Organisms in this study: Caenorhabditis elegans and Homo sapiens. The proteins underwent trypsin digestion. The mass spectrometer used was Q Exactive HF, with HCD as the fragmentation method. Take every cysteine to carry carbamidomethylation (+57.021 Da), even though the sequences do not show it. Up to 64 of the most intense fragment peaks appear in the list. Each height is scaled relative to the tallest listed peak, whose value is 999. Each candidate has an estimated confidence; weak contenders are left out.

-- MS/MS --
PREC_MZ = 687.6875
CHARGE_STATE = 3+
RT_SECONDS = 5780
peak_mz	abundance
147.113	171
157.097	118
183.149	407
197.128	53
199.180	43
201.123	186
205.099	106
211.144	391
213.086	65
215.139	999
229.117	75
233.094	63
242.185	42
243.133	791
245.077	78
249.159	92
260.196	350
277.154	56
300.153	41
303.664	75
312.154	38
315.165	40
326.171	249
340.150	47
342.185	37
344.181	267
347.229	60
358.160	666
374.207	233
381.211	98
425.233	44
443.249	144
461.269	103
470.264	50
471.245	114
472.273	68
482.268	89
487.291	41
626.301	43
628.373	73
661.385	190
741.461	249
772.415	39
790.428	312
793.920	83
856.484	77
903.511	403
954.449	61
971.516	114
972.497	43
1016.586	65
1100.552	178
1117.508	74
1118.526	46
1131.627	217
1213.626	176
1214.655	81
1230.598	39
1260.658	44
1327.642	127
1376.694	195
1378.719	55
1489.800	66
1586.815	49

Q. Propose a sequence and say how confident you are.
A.
#1 LETMPLYLEDDIRPDIK, 99%

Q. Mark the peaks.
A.
- 147.113: y1 +K
- 260.196: y2 +I
- 472.273: y4 +PD
- 628.373: y5 +R
- 741.461: y6 +I
- 856.484: y7 +D
- 971.516: y8 +D
- 1100.552: y9 +E
- 1213.626: y10 +L
- 1376.694: y11 +Y
- 1489.800: y12 +L
- 1586.815: y13 +P
- 793.920: y13++
- 243.133: b2 +LE
- 344.181: b3 +T
- 242.185: y2-H2O
- 326.171: b3-H2O
- 215.139: a2
- 183.149: int(PL-CO)
- 201.123: int(DI-CO)
- 205.099: int(TM-CO)
- 211.144: int(PL)
- 213.086: int(PD)
- 229.117: int(DI)
- 233.094: int(TM)
- 245.077: int(ED)
- 249.159: int(LY-CO)
- 277.154: int(LY)
- 340.150: int(LED-H2O)
- 342.185: int(MPL)
- 358.160: int(LED)
- 374.207: int(PLY)
- 482.268: int(DIRP)
- 487.291: int(PLYL)

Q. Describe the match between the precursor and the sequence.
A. Taking 687.6906 as the calculated m/z, the error equals -4.5 ppm.